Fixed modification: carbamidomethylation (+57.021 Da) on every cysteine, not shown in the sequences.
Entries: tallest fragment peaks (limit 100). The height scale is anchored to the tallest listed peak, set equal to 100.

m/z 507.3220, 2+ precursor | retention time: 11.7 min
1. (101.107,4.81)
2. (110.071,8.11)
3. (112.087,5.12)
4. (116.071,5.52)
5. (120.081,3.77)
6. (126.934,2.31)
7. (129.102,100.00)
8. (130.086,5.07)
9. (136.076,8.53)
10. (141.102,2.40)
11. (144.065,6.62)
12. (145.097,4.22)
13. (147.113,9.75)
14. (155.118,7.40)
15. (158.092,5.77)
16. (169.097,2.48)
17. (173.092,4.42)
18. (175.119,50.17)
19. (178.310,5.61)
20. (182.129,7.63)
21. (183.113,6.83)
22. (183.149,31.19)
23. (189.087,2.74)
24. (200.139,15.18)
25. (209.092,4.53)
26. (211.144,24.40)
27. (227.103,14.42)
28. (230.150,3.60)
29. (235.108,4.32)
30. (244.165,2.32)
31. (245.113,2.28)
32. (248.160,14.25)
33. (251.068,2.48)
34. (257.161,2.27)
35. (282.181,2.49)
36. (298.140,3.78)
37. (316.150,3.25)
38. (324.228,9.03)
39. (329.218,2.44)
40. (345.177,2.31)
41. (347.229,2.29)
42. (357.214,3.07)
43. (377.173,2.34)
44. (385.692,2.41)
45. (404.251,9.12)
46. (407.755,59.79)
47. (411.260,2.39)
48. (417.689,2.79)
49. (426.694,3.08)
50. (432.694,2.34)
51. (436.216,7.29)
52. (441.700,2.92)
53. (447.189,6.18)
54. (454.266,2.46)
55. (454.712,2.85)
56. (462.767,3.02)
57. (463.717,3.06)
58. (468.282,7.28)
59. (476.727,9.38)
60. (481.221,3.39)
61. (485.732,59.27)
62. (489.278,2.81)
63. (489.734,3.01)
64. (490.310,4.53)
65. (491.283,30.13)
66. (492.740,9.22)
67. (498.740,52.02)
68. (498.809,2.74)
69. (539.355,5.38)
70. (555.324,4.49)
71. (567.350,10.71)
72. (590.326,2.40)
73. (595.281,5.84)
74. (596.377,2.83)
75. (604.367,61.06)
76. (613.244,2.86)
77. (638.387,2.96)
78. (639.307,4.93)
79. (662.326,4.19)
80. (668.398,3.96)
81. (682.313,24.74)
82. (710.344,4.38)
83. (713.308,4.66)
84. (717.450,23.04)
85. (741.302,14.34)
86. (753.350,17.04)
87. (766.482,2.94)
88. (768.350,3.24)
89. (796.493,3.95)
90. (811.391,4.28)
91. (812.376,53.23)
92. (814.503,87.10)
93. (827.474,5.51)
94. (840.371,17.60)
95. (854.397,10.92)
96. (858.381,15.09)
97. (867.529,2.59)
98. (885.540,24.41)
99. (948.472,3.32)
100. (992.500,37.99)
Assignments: 147.113 y1 +K, 248.160 y2 +T, 347.229 y3 +V, 404.251 y4 +G, 491.283 y5 +S, 604.367 y6 +I, 717.450 y7 +I, 814.503 y8 +P, 407.755 y8^2, 885.540 y9 +A, 200.139 b2 +KA, 766.482 b8, 867.529 b9 +T, 129.102 y1-18, 130.086 y1-17, 230.150 y2-18, 329.218 y3-18, 796.493 y8-18, 182.129 b2-18, 183.113 b2-17, 101.107 a1, 498.809 prec-17^2, 282.181 internal API, 324.228 internal PII, 345.177 internal SGVT, 357.214 internal ISGV, 411.260 internal PIIS, 468.282 internal PIISG, 567.350 internal PIISGV
Top candidate: KAPIISGVTK - 99%
Formula: C46H84N12O13; Theoretical neutral mass: 1012.6281 Da; Mass error: +1.3 ppm; Explained intensity: 44%; Bond coverage: 9 of 9; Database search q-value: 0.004; Protein: Tubulin polymerization-promoting protein (TPPP, O94811); Protein positions: 147-156; Precursor neutral mass: 1012.629 Da; Order not shown by the fragments: none

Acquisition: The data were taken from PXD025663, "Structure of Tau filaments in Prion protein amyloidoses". The biological material was derived from Homo sapiens. Conditions of this sample: material: frontal cortex; clinical group: Alzheimer disease; extract: sarkosyl-insoluble Tau fraction. Protease for the digest: trypsin. The fragmentation method was HCD, and the measurements were made on Orbitrap Fusion Lumos.